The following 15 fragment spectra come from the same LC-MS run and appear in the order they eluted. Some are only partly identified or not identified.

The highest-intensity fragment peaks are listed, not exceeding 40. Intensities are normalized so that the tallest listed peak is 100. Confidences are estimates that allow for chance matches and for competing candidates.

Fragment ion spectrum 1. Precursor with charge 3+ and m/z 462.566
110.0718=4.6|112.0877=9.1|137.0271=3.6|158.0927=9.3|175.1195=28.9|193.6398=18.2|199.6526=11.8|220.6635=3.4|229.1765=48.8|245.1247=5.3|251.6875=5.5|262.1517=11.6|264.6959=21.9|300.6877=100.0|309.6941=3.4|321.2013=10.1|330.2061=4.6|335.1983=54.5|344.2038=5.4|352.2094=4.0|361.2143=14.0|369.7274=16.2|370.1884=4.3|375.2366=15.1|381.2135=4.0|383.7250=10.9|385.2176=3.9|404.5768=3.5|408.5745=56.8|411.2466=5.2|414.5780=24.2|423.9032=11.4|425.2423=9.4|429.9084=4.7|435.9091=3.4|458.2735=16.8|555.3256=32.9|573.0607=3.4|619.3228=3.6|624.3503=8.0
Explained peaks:
300.6877: b3++
335.1983: b4-H3PO4++
555.3256: y5-CH4SO
175.1195: y1
193.6398: b1++
458.2735: y4-CH4SO
375.2366: y3
262.1517: y2
383.7250: b5-H3PO4++
158.0927: y1-NH3
112.0877: immonium R-NH3
245.1247: y2-NH3
429.9084: parent-H3PO4+++
619.3228: y5
Candidates:
1. (+229.16)-RVDS(+79.97)PM(+15.99)LSR (0.99)
Stretches of unproven order: V2-D3, P5-M6

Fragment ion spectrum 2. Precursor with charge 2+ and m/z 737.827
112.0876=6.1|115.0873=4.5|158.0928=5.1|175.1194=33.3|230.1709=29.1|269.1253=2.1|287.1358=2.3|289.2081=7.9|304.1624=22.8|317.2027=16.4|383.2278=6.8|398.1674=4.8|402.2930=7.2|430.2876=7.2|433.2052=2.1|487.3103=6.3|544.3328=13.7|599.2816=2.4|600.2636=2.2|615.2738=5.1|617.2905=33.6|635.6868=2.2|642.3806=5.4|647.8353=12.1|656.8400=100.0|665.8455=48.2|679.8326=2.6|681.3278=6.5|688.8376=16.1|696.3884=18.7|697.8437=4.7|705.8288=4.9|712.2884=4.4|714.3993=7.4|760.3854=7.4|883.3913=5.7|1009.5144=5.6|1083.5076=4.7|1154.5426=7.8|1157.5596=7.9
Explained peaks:
617.2905: y5
175.1194: y1
230.1709: cleaved tag
304.1624: y2
317.2027: b1
688.8376: parent-H3PO4++
544.3328: b4
289.2081: a1
760.3854: b6-H3PO4
430.2876: b2
402.2930: a2
487.3103: b3
112.0876: immonium R-NH3
158.0928: y1-NH3
705.8288: parent-CH4SO++
599.2816: y5-H2O
287.1358: y2-NH3
600.2636: y5-NH3
433.2052: y3
Candidates:
1. (+229.16)-SLGGM(+15.99)S(+79.97)PSEER (0.99)
Stretches of unproven order: M5-S6, P7-S8

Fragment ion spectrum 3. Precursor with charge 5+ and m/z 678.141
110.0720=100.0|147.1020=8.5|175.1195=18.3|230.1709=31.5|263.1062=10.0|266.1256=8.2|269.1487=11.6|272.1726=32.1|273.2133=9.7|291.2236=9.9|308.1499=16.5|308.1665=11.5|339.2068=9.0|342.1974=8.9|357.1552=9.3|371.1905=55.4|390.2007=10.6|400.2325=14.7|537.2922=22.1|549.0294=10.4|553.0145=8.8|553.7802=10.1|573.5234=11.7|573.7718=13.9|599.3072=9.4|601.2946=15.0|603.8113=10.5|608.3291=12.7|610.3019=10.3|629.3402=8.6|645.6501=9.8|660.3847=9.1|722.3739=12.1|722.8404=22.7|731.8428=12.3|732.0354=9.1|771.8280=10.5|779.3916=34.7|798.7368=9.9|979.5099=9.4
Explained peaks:
110.0720: immonium H
371.1905: internal LQE
779.3916: y7
272.1726: y2
230.1709: cleaved tag
722.8404: b10-H3PO4++
537.2922: y4
175.1195: y1
601.2946: b8-H3PO4++
400.2325: y3
608.3291: y5
722.3739: y6
269.1487: y4++
308.1665: b3-H3PO4++
390.2007: b1
771.8280: b10++
979.5099: y9
357.1552: b3++
266.1256: internal HQ
Candidates:
1. (+229.16)-C(+57.02)RS(+79.97)LQETDQDHNK(+229.16)GTVTVGNAHQPR (0.95)
Stretches of unproven order: R2-S3, L4-D10, H11-V16, T17-V18

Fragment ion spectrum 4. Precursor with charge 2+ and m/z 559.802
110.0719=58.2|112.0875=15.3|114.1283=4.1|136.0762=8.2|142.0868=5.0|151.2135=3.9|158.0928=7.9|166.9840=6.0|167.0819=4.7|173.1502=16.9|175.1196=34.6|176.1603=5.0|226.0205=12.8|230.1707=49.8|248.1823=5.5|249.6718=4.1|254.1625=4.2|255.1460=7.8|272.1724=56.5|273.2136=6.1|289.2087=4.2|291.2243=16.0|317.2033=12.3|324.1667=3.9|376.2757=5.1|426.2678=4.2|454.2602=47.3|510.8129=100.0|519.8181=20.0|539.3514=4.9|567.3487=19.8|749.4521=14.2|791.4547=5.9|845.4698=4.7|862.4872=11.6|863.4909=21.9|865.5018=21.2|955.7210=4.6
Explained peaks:
510.8129: parent-H3PO4++
110.0719: immonium H
272.1724: y2
230.1707: cleaved tag
454.2602: b2
175.1196: y1
567.3487: b3
112.0875: immonium R-NH3
749.4521: b5-H3PO4
317.2033: b1
158.0928: y1-NH3
255.1460: y2-NH3
539.3514: a3
289.2087: a1
426.2678: a2
254.1625: y2-H2O
324.1667: y5-H2O++
Candidates:
1. (+229.16)-SHILS(+79.97)PR (0.95)
Stretches of unproven order: L4-S5

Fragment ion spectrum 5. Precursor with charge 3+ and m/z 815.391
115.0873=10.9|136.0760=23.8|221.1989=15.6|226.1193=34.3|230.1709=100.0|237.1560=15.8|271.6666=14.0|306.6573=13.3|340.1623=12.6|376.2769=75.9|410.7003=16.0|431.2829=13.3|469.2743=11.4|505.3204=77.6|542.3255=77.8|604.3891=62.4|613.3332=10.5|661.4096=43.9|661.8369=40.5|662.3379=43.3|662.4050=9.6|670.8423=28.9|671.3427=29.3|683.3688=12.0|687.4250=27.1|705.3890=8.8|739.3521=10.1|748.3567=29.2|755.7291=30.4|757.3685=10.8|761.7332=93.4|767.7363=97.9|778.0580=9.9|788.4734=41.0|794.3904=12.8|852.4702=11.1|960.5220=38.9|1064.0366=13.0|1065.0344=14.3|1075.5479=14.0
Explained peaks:
230.1709: cleaved tag
542.3255: b3-H3PO4
505.3204: y2
376.2769: y1
604.3891: y3
662.3379: b10-H3PO4++ M+1
788.4734: y5-CH4SO
661.8369: b10-H3PO4++
960.5220: y7-CH4SO
687.4250: y4-CH4SO
410.7003: b5-H2O++
237.1560: b2++
1075.5479: y8-CH4SO
271.6666: b3-H3PO4++
340.1623: internal PQN
852.4702: y5
Candidates:
1. (+229.16)-SRS(+79.97)PTPQNQDGDTM(+15.99)VEK(+229.16) (0.85)
Stretches of unproven order: S1-R2, S3-D12, T13-M14

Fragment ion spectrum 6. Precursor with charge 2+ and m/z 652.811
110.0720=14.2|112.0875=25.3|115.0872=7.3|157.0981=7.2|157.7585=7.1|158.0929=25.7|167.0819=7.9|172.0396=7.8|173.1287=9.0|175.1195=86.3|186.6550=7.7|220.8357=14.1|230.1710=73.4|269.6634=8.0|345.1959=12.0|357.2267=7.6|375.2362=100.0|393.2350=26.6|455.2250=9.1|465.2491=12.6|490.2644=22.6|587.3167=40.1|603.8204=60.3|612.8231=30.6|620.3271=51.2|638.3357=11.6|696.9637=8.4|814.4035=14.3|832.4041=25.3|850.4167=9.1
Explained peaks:
375.2362: y3
175.1195: y1
230.1710: cleaved tag
603.8204: parent-H3PO4++
620.3271: b4-H3PO4
587.3167: y5
393.2350: b1
158.0929: y1-NH3
832.4041: b6-H3PO4
112.0875: immonium R-NH3
490.2644: y4
814.4035: y8-H3PO4
357.2267: y3-H2O
Candidates:
1. (+229.16)-YTGS(+79.97)PDSLR (0.98)
Stretches of unproven order: T2-S4, S7-L8

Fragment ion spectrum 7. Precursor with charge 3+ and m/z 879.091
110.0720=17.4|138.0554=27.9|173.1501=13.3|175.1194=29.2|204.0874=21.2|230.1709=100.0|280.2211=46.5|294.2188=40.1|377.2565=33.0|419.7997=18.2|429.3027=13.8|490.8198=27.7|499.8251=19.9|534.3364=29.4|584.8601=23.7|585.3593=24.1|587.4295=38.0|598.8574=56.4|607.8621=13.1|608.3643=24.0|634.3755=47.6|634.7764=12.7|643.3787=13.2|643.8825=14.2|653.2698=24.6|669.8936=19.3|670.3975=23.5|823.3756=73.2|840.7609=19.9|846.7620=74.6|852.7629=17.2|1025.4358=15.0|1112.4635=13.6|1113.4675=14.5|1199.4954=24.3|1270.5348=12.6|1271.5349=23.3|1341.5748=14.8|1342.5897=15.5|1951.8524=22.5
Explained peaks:
230.1709: cleaved tag
823.3756: y8
598.8574: b7-H3PO4++
634.3755: b8-H3PO4++
294.2188: b1++
587.4295: b1
377.2565: b3-H3PO4++
534.3364: b6-H3PO4++
175.1194: y1
490.8198: b5-H3PO4++
653.2698: y6
1199.4954: y12
670.3975: b9-H3PO4++ M+1
669.8936: b9-H3PO4++
1342.5897: y14 M+1
1025.4358: y10
1341.5748: y14
1113.4675: y11 M+1
1112.4635: y11
1270.5348: y13
Candidates:
1. (+229.16)-K(+229.16)PS(+79.97)LNSEAASSSDGLSC(+57.02)GSSR (0.85)
2. (+229.16)-K(+229.16)PSLNS(+79.97)EAASSSDGLSC(+57.02)GSSR (0.10)
The site of the modification is ambiguous.
Stretches of unproven order: P2-E7, S12-D13, G14-L15, S16-S20

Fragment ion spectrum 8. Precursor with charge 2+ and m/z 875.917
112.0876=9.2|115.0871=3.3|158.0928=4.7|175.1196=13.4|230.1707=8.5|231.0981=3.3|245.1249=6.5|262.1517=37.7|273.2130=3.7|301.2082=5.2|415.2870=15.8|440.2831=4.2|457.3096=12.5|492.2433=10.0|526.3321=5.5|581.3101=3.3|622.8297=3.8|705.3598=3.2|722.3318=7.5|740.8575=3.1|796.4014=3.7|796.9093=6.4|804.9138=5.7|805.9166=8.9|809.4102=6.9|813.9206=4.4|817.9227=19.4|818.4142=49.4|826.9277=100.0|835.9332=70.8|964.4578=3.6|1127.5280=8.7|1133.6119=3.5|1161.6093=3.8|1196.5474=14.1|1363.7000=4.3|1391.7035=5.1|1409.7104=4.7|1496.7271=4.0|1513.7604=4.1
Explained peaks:
826.9277: parent-H3PO4++
262.1517: y2
1196.5474: y10-H3PO4
175.1196: y1
457.3096: b2
492.2433: y4
112.0876: immonium R-NH3
1127.5280: y9
230.1707: cleaved tag
722.3318: y6
245.1249: y2-NH3
526.3321: b3-H3PO4
301.2082: b1
1391.7035: b10-H3PO4
158.0928: y1-NH3
440.2831: b2-NH3
1161.6093: b8-H3PO4
273.2130: a1
964.4578: y8
581.3101: b8-H3PO4++
231.0981: internal ET
Candidates:
1. (+229.16)-ARS(+79.97)YIETETESR (0.99)
Stretches of unproven order: I5-E6, T7-E8, T9-E10

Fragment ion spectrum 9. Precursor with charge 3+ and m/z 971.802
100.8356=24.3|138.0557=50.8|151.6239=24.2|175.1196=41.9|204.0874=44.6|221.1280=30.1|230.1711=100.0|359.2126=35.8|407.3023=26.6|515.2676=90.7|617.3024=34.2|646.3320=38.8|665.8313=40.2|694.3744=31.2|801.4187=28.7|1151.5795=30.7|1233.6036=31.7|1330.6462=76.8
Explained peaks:
230.1711: cleaved tag
515.2676: b3-H3PO4
1330.6462: y10
665.8313: y10++
646.3320: b10-H3PO4++
359.2126: b1
617.3024: y9++
1233.6036: y9
694.3744: y4
Candidates:
1. (+229.16)-ESS(+79.97)PPREEAPPPPPPTEDSC(+57.02)AK(+229.16) (0.80)
2. (+229.16)-ES(+79.97)SPPREEAPPPPPPTEDSC(+57.02)AK(+229.16) (0.10)
The site of the modification is ambiguous.

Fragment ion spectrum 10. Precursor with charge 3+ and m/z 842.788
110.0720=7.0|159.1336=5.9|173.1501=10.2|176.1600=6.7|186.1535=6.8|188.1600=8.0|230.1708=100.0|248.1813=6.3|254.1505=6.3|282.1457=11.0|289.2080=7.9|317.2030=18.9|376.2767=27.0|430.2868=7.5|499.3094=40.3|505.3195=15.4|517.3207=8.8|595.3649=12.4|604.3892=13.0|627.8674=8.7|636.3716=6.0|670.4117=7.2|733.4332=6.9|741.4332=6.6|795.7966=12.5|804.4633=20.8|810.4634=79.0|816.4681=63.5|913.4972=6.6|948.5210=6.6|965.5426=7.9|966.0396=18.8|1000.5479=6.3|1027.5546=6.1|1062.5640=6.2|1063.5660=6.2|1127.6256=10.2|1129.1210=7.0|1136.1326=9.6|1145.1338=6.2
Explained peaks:
230.1708: cleaved tag
499.3094: b3-H3PO4
376.2767: y1
317.2030: b1
505.3195: y2
604.3892: y3
965.5426: y13++
289.2080: a1
430.2868: b2
733.4332: y4
948.5210: y6
1063.5660: y7 M+1
1062.5640: y7
Candidates:
1. (+229.16)-SLS(+79.97)PGK(+229.16)ENINSQEVEK(+229.16) (0.98)
Stretches of unproven order: P4-I9, S11-Q12

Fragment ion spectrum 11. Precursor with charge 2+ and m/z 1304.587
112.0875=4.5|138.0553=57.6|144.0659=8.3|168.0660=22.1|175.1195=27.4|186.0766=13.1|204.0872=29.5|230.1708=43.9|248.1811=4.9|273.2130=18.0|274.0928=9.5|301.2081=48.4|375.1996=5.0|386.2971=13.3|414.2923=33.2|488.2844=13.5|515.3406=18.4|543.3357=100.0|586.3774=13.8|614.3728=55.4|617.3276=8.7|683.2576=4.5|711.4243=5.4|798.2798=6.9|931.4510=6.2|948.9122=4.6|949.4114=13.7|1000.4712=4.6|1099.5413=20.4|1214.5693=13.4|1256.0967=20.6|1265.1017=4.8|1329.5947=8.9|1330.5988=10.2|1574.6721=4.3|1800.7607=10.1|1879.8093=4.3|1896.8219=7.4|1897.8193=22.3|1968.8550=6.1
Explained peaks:
543.3357: b3
614.3728: b4
301.2081: b1
230.1708: cleaved tag
414.2923: b2
175.1195: y1
1099.5413: y10-H3PO4
515.3406: a3
273.2130: a1
586.3774: a4
488.2844: y4
1214.5693: y11-H3PO4
386.2971: a2
1330.5988: y12-H3PO4 M+1
1329.5947: y12-H3PO4
617.3276: y5
1896.8219: y17-H3PO4
931.4510: y8
711.4243: b5
375.1996: y3
1000.4712: y9-H3PO4
948.9122: y17-H3PO4++
683.2576: internal PPEEDD
112.0875: immonium R-NH3
Candidates:
1. (+229.16)-ALEAPPEEDDDVS(+79.97)ANEELAER (0.99)
Stretches of unproven order: P6-S13, A14-E16, A19-E20

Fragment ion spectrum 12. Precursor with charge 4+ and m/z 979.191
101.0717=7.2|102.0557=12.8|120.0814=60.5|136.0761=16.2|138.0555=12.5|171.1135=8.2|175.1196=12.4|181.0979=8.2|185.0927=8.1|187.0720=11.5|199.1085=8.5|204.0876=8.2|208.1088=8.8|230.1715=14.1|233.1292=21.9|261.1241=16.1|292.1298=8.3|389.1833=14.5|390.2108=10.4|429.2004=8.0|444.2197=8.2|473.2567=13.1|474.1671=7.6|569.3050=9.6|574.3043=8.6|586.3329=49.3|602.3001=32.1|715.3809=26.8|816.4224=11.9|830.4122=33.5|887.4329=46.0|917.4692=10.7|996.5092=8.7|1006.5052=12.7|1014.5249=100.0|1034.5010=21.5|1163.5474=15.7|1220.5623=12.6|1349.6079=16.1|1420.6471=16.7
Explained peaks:
1014.5249: y9
120.0814: immonium F
586.3329: y5
887.4329: b7
830.4122: b6
602.3001: b4
715.3809: b5
233.1292: internal PY-CO
1034.5010: b8
1420.6471: b12
136.0761: immonium Y
1349.6079: b11
261.1241: internal PY
1163.5474: b9
389.1833: internal PYQ
230.1715: cleaved tag
473.2567: b3
102.0557: immonium E
1006.5052: a8
1220.5623: b10
175.1196: y1
816.4224: y7
187.0720: internal GE
917.4692: y8
390.2108: y3
569.3050: y5-NH3
996.5092: y9-H2O
574.3043: a4
199.1085: internal PT
292.1298: internal YQ
171.1135: internal PT-CO
181.0979: internal PT-H2O
429.2004: internal GEEL
101.0717: immonium Q
Candidates:
1. (+229.16)-GGEELDGFEGEASSTSM(+15.99)ISGASS(+79.97)PYQPTTEPVSQR (0.35)
2. (+229.16)-GGEELDGFEGEASSTSM(+15.99)ISGASSPY(+79.97)QPTTEPVSQR (0.15)
3. (+229.16)-GGEELDGFEGEASSTSM(+15.99)ISGAS(+79.97)SPYQPTTEPVSQR (0.10)
4. (+229.16)-GGEELDGFEGEASS(+79.97)TSM(+15.99)ISGASSPYQPTTEPVSQR (0.10)
The site of the modification is ambiguous.

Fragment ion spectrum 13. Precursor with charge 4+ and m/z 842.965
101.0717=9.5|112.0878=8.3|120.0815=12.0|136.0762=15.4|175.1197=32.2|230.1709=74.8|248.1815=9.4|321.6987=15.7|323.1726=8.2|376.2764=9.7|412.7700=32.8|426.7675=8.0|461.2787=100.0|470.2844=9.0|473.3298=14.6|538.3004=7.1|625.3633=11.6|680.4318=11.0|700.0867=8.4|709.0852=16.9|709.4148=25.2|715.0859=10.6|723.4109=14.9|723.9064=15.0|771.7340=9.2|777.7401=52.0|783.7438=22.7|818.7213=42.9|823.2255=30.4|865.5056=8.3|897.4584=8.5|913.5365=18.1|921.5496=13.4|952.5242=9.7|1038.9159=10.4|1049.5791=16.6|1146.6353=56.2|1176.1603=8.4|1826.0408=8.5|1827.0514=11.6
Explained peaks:
461.2787: b8-H3PO4++
230.1709: cleaved tag
1146.6353: y10
175.1197: y1
913.5365: y14++
1049.5791: y9
321.6987: b5++
136.0762: immonium Y
723.9064: b13-H3PO4++ M+1
723.4109: b13-H3PO4++
921.5496: b8-H3PO4
120.0815: immonium F
1827.0514: y14 M+1
625.3633: b5-NH3
680.4318: internal PPQK(+229.16)
952.5242: y8
101.0717: immonium Q
1826.0408: y14
112.0878: immonium R-NH3
323.1726: internal QPP
426.7675: b7++
Candidates:
1. (+229.16)-GAAGRPLS(+79.97)PPTTQPPQK(+229.16)PPPSYFAIVR (0.85)
Stretches of unproven order: G1-R5, P6-L7, S8-Q13, P14-K17, P20-V26

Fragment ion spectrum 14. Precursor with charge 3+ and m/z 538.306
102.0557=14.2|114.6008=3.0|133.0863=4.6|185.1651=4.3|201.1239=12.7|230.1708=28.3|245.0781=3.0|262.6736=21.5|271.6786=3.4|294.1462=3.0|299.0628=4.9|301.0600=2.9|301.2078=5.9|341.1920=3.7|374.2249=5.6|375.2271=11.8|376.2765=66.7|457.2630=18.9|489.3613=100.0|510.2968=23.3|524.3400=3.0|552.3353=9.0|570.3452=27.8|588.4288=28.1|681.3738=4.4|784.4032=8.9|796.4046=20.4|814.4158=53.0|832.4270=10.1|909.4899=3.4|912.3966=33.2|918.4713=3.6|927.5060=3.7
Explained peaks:
489.3613: y2
376.2765: y1
814.4158: b6-H3PO4
912.3966: b6
230.1708: cleaved tag
588.4288: y3
570.3452: b4-H3PO4
457.2630: b3-H3PO4
102.0557: immonium E
301.2078: b1
927.5060: b7-H3PO4
245.0781: internal ED
Candidates:
1. (+229.16)-ASS(+79.97)LEDLVLK(+229.16) (0.60)
2. (+229.16)-AS(+79.97)SLEDLVLK(+229.16) (0.40)
The site of the modification is ambiguous.

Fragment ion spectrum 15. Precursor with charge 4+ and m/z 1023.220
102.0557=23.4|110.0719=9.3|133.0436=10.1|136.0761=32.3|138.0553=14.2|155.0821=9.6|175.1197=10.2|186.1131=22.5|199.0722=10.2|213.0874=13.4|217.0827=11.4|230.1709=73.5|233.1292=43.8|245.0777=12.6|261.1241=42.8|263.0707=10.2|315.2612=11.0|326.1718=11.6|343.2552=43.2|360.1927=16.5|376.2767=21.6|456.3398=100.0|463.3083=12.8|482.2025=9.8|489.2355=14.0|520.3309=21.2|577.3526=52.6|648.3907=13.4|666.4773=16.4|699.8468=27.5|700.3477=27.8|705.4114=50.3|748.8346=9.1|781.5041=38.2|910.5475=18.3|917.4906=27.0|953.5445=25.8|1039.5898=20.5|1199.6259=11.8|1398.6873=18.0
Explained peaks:
456.3398: b2
230.1709: cleaved tag
577.3526: y4
705.4114: y6
233.1292: internal PY-CO
343.2552: b1
261.1241: internal PY
781.5041: b5
136.0761: immonium Y
700.3477: y15-H3PO4++ M+1
699.8468: y15-H3PO4++
917.4906: y8
102.0557: immonium E
376.2767: y1
520.3309: y3
1039.5898: b7
910.5475: b6
1398.6873: y15-H3PO4
360.1927: internal PYV
666.4773: b4
489.2355: internal PYVE
648.3907: y5
213.0874: internal PD
463.3083: y2
245.0777: internal DE
1199.6259: b8
326.1718: internal PLD
217.0827: internal DE-CO
315.2612: a1
263.0707: internal M(+15.99)D
133.0436: immonium C(cam)
155.0821: internal PG
748.8346: y15++
Candidates:
1. (+229.16)-LIPLDEEC(+57.02)AM(+15.99)DETPYVETLEPGGSGGS(+79.97)PDGAGGSK(+229.16) (0.75)
2. (+229.16)-LIPLDEEC(+57.02)AM(+15.99)DETPYVETLEPGGS(+79.97)GGSPDGAGGSK(+229.16) (0.15)
The site of the modification is ambiguous.

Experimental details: The sample under study is from Mus musculus. Experimental condition: method: TMT labelled, phosphopeptide enrichment, LC-MS/MS. Enzyme used for proteolysis: trypsin. Method used for fragmentation: HCD.